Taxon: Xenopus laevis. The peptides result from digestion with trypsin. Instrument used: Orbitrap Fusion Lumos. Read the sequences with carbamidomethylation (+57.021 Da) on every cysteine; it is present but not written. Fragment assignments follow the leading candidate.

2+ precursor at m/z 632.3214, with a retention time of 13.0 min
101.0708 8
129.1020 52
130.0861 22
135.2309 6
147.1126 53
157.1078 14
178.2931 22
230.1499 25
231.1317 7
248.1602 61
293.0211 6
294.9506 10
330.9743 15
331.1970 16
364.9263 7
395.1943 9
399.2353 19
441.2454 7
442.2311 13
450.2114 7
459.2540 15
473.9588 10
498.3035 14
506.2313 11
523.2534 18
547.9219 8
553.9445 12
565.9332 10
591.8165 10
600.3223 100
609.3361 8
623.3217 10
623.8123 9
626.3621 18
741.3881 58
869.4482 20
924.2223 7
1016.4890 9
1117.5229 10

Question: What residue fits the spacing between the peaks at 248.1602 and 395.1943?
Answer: They sit 147.0341 apart, and that matches methionine (M) with oxidation (residue mass 147.0354).

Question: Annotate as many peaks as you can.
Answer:
- 101.0708: Q immonium
- 129.1020: y1-H2O+
- 130.0861: y1-NH3+
- 147.1126: y1+
- 230.1499: y2-H2O+
- 231.1317: y2-NH3+
- 248.1602: y2+
- 331.1970: y3-CH4SO+
- 395.1943: y3+
- 399.2353: b3+
- 459.2540: y4-CH4SO+
- 498.3035: b4+
- 506.2313: y4-NH3+
- 523.2534: y4+
- 600.3223: p-CH4SO++
- 609.3361: b5-NH3+
- 623.3217: p-H2O++
- 623.8123: p-NH3++
- 626.3621: b5+
- 741.3881: b6+
- 869.4482: b7+
- 1016.4890: b8+
- 1117.5229: b9+

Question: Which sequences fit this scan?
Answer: RLEVQDQM[Oxidation]TK
P(correct): 0.99